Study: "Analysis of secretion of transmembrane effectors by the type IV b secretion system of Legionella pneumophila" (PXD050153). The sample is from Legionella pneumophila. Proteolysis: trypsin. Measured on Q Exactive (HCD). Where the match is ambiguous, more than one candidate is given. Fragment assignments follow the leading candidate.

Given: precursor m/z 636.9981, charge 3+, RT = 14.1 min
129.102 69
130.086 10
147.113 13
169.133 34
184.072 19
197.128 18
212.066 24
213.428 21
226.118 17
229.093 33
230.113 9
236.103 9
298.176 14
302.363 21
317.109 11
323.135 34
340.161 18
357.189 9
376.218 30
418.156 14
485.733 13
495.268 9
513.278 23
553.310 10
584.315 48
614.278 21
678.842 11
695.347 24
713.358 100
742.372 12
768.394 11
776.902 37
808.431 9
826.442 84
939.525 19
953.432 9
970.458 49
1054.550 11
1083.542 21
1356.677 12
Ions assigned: {"y1-H2O": 129.102, "y1-NH3": 130.086, "y1": 147.113, "PV-CO internal": 169.133, "PV internal": 197.128, "b2-NH3": 212.066, "b2": 229.093, "TQ internal": 230.113, "PVT internal": 298.176, "SND internal": 317.109, "b3-NH3": 340.161, "b3": 357.189, "y3": 376.218, "TSND internal": 418.156, "b9(2+)": 485.733, "y4-H2O": 495.268, "y4": 513.278, "b5": 553.310, "y5": 584.315, "PVTSND internal": 614.278, "y12(2+)": 678.842, "y6-H2O": 695.347, "y6": 713.358, "y14-NH3(2+)": 768.394, "y14(2+)": 776.902, "y7-H2O": 808.431, "y7": 826.442, "y8": 939.525, "b9-NH3": 953.432, "b9": 970.458, "y9": 1054.550, "b10": 1083.542, "y12": 1356.677}
Suggested sequence: NNKPVTSNDLIEAHTQK
Estimated confidence: near certain, 99%
PTMs: none
Calculated monoisotopic mass: 1907.9701 Da
Precursor error: +1.2 ppm
Matched intensity: 86%
Measured neutral mass: 1907.972 Da